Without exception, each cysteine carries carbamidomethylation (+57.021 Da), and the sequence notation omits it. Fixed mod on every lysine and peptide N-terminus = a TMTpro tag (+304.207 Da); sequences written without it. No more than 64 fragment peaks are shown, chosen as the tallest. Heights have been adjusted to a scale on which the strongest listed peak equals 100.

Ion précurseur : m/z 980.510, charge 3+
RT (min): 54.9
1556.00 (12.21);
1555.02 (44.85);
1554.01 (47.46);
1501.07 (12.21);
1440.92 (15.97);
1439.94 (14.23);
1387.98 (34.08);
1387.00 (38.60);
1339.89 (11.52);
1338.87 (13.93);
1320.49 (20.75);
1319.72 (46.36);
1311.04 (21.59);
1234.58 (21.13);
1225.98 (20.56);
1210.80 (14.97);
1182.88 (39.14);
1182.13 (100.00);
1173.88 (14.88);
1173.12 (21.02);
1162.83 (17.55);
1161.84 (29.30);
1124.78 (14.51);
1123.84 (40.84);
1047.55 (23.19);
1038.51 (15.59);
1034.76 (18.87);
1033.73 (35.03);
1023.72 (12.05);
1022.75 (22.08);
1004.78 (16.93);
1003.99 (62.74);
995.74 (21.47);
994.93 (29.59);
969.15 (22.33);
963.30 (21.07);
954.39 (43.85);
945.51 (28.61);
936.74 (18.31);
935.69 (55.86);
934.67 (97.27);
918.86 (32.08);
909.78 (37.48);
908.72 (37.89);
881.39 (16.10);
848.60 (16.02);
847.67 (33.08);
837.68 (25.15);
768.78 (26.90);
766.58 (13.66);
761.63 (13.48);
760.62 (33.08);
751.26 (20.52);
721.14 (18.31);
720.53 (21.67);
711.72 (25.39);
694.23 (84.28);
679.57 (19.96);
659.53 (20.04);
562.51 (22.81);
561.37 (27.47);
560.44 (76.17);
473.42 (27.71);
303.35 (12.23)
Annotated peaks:
* 303.35 = y2
* 473.42 = y4
* 560.44 = y5
* 561.37 = y5 isotope
* 659.53 = y6
* 679.57 = b4
* 694.23 = y14 2+
* 720.53 = b12 2+
* 751.26 = y15 2+
* 760.62 = y7
* 761.63 = y7 isotope
* 766.58 = b5
* 768.78 = b13-H2O 2+
* 837.68 = b6
* 847.67 = y8
* 848.60 = y8 isotope
* 908.72 = b7
* 918.86 = b16 2+
* 934.67 = y9
* 935.69 = y9 isotope
* 954.39 = b17 2+
* 994.93 = b18-H2O 2+
* 1003.99 = b18 2+
* 1022.75 = b8
* 1023.72 = b8 isotope
* 1033.73 = y10
* 1034.76 = y10 isotope
* 1123.84 = b9
* 1124.78 = b9 isotope
* 1161.84 = y12
* 1162.83 = y12 isotope
* 1210.80 = b10
* 1234.58 = b23 2+
* 1338.87 = b11
* 1339.89 = b11 isotope
* 1387.00 = y14
* 1387.98 = y14 isotope
* 1439.94 = b12
* 1440.92 = b12 isotope
* 1501.07 = y15
* 1554.01 = b13
* 1555.02 = b13 isotope
Peptide: SSSLSAANTSQTNPQGAVSSTVSGLQR
Posterior probability: 0.99
Runners-up: -
Modifications: only the fixed ones | Monoisotopic mass: 2938.4917 Da | Bonds covered: 20 of 26 | Protein match: Rho guanine nucleotide exchange factor 6 (ARHGEF6, Q15052) | Species: Homo sapiens | Residues whose order the peaks leave open: S1-L4, P14-Q15, G24-L25, Q26-R27

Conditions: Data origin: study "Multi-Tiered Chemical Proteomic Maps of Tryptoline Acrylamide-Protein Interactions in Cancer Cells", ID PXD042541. The sample material stems from Homo sapiens. Digestion of the proteins employed trypsin. Acquired with CID fragmentation. MS2 resolution: low (0.5 m/z tolerance).